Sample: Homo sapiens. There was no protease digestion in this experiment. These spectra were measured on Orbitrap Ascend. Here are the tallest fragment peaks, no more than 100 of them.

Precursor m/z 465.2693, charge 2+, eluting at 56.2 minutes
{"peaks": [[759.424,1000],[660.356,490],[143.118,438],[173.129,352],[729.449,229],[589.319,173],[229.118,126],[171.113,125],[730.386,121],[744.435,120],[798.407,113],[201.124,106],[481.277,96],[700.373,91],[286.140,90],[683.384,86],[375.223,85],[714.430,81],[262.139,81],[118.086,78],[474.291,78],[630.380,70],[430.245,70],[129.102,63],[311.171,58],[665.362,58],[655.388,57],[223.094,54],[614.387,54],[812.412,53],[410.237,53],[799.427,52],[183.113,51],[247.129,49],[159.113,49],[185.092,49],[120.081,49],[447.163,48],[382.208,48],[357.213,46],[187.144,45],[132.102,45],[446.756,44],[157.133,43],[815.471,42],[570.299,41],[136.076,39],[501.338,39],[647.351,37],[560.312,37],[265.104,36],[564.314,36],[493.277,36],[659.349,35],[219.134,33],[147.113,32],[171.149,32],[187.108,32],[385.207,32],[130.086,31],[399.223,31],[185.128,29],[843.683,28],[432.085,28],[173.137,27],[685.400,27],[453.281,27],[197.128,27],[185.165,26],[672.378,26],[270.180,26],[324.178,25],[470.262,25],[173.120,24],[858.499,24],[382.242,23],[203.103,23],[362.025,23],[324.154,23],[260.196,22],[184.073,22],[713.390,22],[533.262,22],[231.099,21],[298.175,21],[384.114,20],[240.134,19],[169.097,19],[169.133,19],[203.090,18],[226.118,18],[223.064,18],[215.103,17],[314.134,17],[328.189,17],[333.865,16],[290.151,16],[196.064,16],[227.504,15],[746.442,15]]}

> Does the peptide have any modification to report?
No.

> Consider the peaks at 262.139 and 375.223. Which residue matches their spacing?
The gap comes to 113.084. The residue that fits is leucine or isoleucine (L/I), residue mass 113.084.

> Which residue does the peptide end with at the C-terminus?
Residue: lysine (K).

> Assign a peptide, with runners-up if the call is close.
AVVADVLDK 99%

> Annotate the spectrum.
| m/z | ion |
|---|---|
| 129.102 | y1-H2O |
| 130.086 | y1-NH3 |
| 143.118 | a2 |
| 147.113 | y1 |
| 171.113 | b2 |
| 262.139 | y2 |
| 270.180 | b3 |
| 286.140 | internal-VAD |
| 328.189 | internal-DVL |
| 357.213 | y3-H2O |
| 375.223 | y3 |
| 385.207 | internal-VVAD |
| 399.223 | internal-ADVL |
| 474.291 | y4 |
| 589.319 | y5 |
| 660.356 | y6 |
| 759.424 | y7 |
| 858.499 | y8 |

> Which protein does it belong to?
Peroxisomal multifunctional enzyme type 2 (HSD17B4, P51659), residues 427 to 435.

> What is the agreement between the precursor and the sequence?
From the calculated m/z, 465.2687, an error of +1.2 ppm follows.

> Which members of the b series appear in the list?
b2 and b3.

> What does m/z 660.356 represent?
mz=660.356; ion=y6; description=the last 6 residues (ADVLDK), charge 1+